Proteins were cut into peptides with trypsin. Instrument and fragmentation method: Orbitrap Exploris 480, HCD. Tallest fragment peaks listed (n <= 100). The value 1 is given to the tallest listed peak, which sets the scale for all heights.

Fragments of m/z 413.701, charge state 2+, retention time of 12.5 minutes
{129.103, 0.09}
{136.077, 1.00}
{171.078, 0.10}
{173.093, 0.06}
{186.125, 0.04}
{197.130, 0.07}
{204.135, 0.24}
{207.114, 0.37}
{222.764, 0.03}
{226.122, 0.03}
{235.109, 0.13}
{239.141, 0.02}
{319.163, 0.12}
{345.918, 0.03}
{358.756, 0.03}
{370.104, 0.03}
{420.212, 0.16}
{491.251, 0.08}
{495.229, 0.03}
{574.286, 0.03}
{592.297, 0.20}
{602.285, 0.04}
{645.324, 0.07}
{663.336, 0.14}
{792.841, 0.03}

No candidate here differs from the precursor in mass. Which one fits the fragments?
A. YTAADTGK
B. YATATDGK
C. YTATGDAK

B (YATATDGK). Count of matched b and y ions: 4 for A, 7 for B and 2 for C.

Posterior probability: 99%
Annotation: 129.10 y1-H2O; 136.08 immonium Y; 173.09 int. AT; 186.13 y2-H2O; 204.14 y2; 207.11 a2; 235.11 b2; 319.16 y3; 420.21 y4; 491.25 y5; 574.29 y6-H2O; 592.30 y6; 645.32 y7-H2O; 663.34 y7